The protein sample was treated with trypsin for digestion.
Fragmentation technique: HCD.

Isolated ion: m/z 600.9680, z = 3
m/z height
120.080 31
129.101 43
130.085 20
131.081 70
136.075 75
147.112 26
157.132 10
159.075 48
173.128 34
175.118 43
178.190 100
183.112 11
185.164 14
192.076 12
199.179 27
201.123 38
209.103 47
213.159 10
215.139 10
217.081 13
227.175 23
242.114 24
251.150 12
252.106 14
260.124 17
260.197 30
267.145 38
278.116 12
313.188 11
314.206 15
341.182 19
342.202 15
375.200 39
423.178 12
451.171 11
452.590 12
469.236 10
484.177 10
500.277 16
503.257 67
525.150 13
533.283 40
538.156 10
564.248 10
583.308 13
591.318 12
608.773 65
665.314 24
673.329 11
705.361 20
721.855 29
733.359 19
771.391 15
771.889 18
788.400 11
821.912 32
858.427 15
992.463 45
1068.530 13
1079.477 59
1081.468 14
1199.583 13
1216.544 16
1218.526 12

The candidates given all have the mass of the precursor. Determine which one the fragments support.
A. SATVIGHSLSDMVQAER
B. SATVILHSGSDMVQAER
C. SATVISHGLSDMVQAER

B
Matches (b and y ions) = 12 for A, 15 for B and 12 for C.

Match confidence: confident, 99%
Fragment annotation: [(131.081, "a2+"), (503.257, "y4+"), (608.773, "y11++"), (1079.477, "y10+"), (159.075, "b2+"), (175.118, "y1+"), (375.200, "y3+"), (201.123, "TV internal"), (173.128, "TV-CO internal"), (821.912, "y15++"), (721.855, "y13++"), (199.179, "IL-CO internal"), (242.114, "b3-H2O+"), (665.314, "y12++"), (227.175, "IL internal"), (733.359, "y6+"), (341.182, "b4-H2O+"), (771.889, "y14++ isotope"), (260.124, "b3+"), (1216.544, "y11+"), (771.391, "y14++"), (314.206, "TVI internal"), (185.164, "VI-CO internal"), (1199.583, "b12+"), (1068.530, "b11+"), (251.150, "LH internal"), (183.112, "TV-H2O internal"), (213.159, "VI internal")]